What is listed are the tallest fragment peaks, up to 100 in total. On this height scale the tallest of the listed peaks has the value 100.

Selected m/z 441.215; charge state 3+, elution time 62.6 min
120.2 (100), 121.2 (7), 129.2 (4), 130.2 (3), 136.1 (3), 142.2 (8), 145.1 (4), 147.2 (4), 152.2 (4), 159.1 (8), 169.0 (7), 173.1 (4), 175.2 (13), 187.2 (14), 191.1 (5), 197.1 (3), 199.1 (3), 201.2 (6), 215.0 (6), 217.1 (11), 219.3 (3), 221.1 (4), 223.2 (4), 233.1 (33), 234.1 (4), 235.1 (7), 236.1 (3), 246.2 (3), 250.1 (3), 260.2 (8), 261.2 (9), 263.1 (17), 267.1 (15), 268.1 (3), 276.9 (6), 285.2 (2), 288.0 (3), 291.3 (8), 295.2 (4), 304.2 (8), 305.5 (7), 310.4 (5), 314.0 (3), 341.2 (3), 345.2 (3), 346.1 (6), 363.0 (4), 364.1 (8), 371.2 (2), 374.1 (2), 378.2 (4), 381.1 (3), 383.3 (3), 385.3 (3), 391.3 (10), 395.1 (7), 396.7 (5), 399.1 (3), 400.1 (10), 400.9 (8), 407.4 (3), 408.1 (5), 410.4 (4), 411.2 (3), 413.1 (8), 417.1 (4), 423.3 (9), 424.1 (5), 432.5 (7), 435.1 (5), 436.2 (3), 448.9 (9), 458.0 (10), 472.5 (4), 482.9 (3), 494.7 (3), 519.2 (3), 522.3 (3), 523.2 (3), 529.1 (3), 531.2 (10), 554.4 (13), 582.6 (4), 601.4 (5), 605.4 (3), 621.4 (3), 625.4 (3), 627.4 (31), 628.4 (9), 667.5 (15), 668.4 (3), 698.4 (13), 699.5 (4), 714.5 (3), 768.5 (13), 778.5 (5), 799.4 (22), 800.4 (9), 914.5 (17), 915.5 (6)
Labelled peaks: 175.2 = y1, 627.4 = y4, 698.4 = y5, 799.4 = y6, 400.1 = y6^2, 914.5 = y7, 458.0 = y7^2, 531.2 = y8^2, 261.2 = b2, 423.3 = y3-H2O, 448.9 = y7-H2O^2, 233.1 = a2, 391.3 = y6-H2O^2 or b3-NH3, 120.2 = imm F, 159.1 = imm W, 628.4 = y4 iso1, 699.5 = y5 iso1, 800.4 = y6 iso1, 915.5 = y7 iso1
Ranked matches:
#1 LFFDTAWHER	very strong, 99%
Modifications: none; Elemental formula: C63H84N16O16; Calculated mass: 1320.6251 Da; Explained intensity: 44%; Bonds covered: 6 of 9; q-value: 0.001; Order not shown by the fragments: L1-F2, W7-E9

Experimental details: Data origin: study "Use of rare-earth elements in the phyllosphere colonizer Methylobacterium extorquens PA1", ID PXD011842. In terms of species, the sample is from Methylorubrum extorquens PA1. Experimental condition: strain: PA1; material: bacterial cells; setting: in planta (Arabidopsis thaliana phyllosphere). Enzyme used for proteolysis: trypsin. MS/MS on Orbitrap Fusion, fragmentation by HCD. Fragment m/z values are accurate only to about 0.5.